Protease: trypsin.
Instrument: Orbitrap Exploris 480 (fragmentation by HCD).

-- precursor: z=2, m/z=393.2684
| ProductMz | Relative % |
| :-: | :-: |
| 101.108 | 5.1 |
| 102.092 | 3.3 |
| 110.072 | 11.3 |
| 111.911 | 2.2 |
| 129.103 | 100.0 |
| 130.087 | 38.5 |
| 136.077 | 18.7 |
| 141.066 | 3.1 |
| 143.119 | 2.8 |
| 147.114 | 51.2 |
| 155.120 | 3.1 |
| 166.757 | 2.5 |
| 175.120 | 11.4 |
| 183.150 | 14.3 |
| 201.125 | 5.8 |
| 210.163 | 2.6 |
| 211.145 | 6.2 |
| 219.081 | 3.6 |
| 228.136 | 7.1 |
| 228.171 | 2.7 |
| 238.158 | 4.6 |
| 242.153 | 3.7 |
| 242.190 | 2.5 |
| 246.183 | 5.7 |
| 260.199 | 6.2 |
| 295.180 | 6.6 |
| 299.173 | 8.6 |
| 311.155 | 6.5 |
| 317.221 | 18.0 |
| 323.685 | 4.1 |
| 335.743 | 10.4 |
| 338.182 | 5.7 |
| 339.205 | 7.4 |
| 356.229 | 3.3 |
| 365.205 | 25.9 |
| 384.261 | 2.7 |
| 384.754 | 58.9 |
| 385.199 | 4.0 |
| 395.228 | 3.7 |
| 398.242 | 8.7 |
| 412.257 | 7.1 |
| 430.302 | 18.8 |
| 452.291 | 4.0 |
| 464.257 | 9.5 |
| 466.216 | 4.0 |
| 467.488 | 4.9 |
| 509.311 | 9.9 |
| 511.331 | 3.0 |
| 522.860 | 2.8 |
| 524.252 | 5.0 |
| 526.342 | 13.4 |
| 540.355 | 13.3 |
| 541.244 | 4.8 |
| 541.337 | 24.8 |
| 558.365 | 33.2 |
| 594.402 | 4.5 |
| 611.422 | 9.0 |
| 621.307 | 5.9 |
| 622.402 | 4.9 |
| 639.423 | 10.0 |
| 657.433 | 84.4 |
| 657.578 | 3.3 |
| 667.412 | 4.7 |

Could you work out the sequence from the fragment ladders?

A neutral mass of 784.522 Da follows from the precursor at m/z 393.2684 with charge 2+.

y series | from C-terminus | start H2O + H+ (19.018):
y1 147.114: +128.096 = K
y2 260.199: +113.085 = L/I
y3 317.221: +57.022 = G
y4 430.302: +113.081 = L/I
y5 558.365: +128.063 = Q
y6 657.433: +99.068 = V
Final y -> MH+: 128.10 = K

b series, N-terminal residue first, counted from a proton (1.007):
b2 228.171: +227.164 = a gap consistent with K + V
b3 356.229: +128.058 = Q
b5 526.342: +170.113 = a gap consistent with A + V, or G + L/I
b6 639.423: +113.081 = L/I
Gap from the last b ion to MH+ - H2O: 128.10 = K

KVQIGIK, calculated mass 784.517 Da, is the peptide that was matched. Caveat: nothing in these steps tells L from I.

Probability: 99%
Marked peaks:
ion	m/z
a1	101.108
y1-H2O	129.103
y1-NH3	130.087
y1	147.114
b2-H2O	210.163
b2-NH3	211.145
internal VQ	228.136
b2	228.171
internal QI	242.153
y2	260.199
internal QIG	299.173
y3	317.221
b3-NH3	339.205
b3	356.229
p-H2O^2	384.261
p-NH3^2	384.754
internal VQIG	398.242
internal QIGI	412.257
y4	430.302
b4-NH3	452.291
b5-NH3	509.311
b5	526.342
y5-NH3	541.337
y5	558.365
b6-NH3	622.402
b6	639.423
y6	657.433